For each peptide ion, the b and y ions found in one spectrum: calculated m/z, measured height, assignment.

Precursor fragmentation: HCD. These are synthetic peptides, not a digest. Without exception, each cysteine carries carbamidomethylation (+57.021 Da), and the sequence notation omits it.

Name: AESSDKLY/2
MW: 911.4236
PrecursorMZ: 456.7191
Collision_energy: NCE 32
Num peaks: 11
182.081 48 y1
201.087 100 b2
288.119 5 b3
295.165 9 y2
423.260 15 y3
490.178 3 b5
538.287 13 y4
625.319 17 y5
712.351 45 y6
731.357 8 b7
841.394 4 y7

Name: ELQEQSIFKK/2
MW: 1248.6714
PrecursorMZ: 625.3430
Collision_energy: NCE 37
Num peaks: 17
147.113 57 y1
243.134 22 b2
275.208 78 y2
371.193 18 b3
375.729 2 y6++
422.276 100 y3
500.235 5 b4
504.280 5 y8++
535.360 24 y4
560.822 6 y9++
622.392 58 y5
628.294 1 b5
715.326 8 b6
750.451 30 y6
879.493 64 y7
1007.552 31 y8
1120.636 1 y9

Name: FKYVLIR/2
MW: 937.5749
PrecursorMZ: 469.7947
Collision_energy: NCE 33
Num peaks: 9
175.119 11 y1
276.171 8 b2
288.203 2 y2
396.261 7 y6++
401.287 9 y3
439.234 5 b3
500.355 23 y4
663.419 100 y5
791.514 7 y6

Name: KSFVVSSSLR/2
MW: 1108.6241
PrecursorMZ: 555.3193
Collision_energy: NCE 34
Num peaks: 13
175.119 37 y1
216.134 17 b2
288.203 5 y2
363.203 11 b3
375.235 4 y3
462.267 20 y4
549.299 60 y5
561.340 5 b5
648.367 100 y6
747.436 71 y7
822.436 3 b8
894.504 63 y8
981.536 97 y9

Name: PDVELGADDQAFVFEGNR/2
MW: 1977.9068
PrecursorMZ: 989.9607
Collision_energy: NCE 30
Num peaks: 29
175.119 8 y1
213.087 95 b2
289.162 3 y2
312.155 62 b3
346.183 33 y3
441.198 75 b4
475.226 18 y4
554.282 19 b5
611.304 5 b6
622.294 48 y5
682.341 5 b7
721.363 26 y6
769.865 3 y14++
797.368 6 b8
868.431 27 y7
912.395 5 b9
939.468 26 y8
1040.453 2 b10
1067.527 36 y9
1111.490 3 b11
1182.554 33 y10
1258.559 2 b12
1297.581 38 y11
1357.627 1 b13
1368.618 27 y12
1425.639 100 y13
1538.723 34 y14
1667.766 11 y15
1766.834 2 y16

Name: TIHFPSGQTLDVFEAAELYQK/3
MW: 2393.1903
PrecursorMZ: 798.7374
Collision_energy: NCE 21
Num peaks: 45
147.113 26 y1
215.139 3 b2
275.171 20 y2
352.198 4 b3
411.721 2 y7++
434.719 3 b8++
438.235 54 y3
476.243 18 y8++
485.243 14 b9++
499.266 5 b4
541.785 17 b10++
549.777 26 y9++
551.319 29 y4
599.311 87 y10++
648.833 60 b12++
656.825 6 y11++
680.361 45 y5
683.351 3 b6
713.367 23 y12++
722.367 26 b13++
740.373 2 b7
751.398 64 y6
763.891 3 y13++
786.888 40 b14++
822.436 100 y7
856.430 2 y15++
857.925 21 b16++
868.431 14 b8
899.947 2 y16++
922.447 25 b17++
948.473 4 y17++
951.478 62 y8
969.479 12 b9
978.989 22 b18++
1060.520 8 b19++
1082.563 13 b10
1090.537 1 y19++
1098.547 74 y9
1124.550 10 b20++
1197.615 30 y10
1296.658 19 b12
1312.642 23 y11
1425.726 3 y12
1443.727 4 b13
1572.769 2 b14

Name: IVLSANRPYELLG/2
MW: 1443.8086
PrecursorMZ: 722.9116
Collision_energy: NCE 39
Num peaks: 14
189.123 25 y2
213.160 100 b2
326.244 6 b3
685.396 3 b12++
691.366 6 y6
754.457 11 b7
847.467 5 y7
961.510 10 y8
1032.547 17 y9
1119.579 51 y10
1143.616 70 b10
1232.663 72 y11
1256.700 10 b11
1331.732 4 y12

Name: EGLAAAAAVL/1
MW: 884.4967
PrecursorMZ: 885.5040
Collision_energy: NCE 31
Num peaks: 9
187.071 8 b2
231.170 5 y2
300.155 17 b3
371.193 26 b4
442.230 44 b5
513.267 70 b6
584.304 100 b7
655.341 64 b8
754.409 14 b9

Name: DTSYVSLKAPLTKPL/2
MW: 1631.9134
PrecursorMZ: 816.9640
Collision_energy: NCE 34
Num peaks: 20
132.102 1 y1
217.082 7 b2
229.155 100 y2
304.114 10 b3
357.250 8 y3
467.177 8 b4
566.246 6 b5
653.278 4 b6
668.434 7 y6
739.471 3 y7
751.417 1 b14++
766.362 2 b7
867.566 3 y8
965.494 16 b9
980.650 1 y9
1062.547 1 b10
1067.682 6 y10
1166.751 2 y11
1175.631 2 b11
1404.773 2 b13

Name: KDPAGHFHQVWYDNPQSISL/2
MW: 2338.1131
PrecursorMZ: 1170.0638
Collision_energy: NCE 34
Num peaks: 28
110.071 14 immonium H
132.102 5 y1
219.134 52 y2
244.129 64 b2
332.218 2 y3
341.182 7 b3
412.219 19 b4
419.250 7 y4
469.241 17 b5
559.281 21 b10++
606.299 45 b6
644.361 100 y6
652.320 24 b11++
733.852 21 b12++
753.368 48 b7
791.365 36 b13++
848.387 83 b14++
890.427 52 b8
896.913 26 b15++
960.942 19 b16++
964.458 5 y16++
1004.458 26 b17++
1018.485 50 b9
1061.000 10 b18++
1104.516 5 b19++
1117.554 67 b10
1303.633 24 b11
1466.696 7 b12

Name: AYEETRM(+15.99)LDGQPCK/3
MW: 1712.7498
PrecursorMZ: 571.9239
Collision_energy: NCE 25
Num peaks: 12
235.108 19 b2
364.150 3 b3
404.196 9 y3
449.192 2 b7++
560.766 3 y9++
563.248 1 b9++
589.276 7 y5
611.289 10 y10++
675.811 26 y11++
704.303 5 y6
740.332 100 y12++
821.864 10 y13++

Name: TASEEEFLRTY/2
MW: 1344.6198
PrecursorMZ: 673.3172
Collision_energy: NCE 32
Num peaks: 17
173.092 69 b2
182.081 11 y1
260.124 14 b3
283.129 14 y2
389.167 4 b4
439.230 45 y3
518.209 4 b5
532.256 2 b9++
552.314 33 y4
647.252 3 b6
699.382 58 y5
828.425 68 y6
957.468 87 y7
1063.505 9 b9
1086.510 35 y8
1173.542 100 y9
1244.579 6 y10

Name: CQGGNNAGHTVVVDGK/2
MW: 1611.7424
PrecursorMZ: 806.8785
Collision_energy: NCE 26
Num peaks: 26
204.134 100 y2
289.096 58 b2
319.161 79 y3
346.118 12 b3
418.230 83 y4
517.182 8 b5
517.298 71 y5
616.366 29 y6
631.225 8 b6
634.323 8 y13++
662.834 54 y14++
702.262 12 b7
705.315 21 b14++
717.414 33 y7
733.826 8 b15++
854.473 8 y8
896.343 12 b9
911.495 54 y9
982.532 21 y10
997.390 12 b10
1096.459 50 b11
1195.527 75 b12
1267.639 12 y13
1294.596 50 b13
1324.660 58 y14
1409.623 50 b14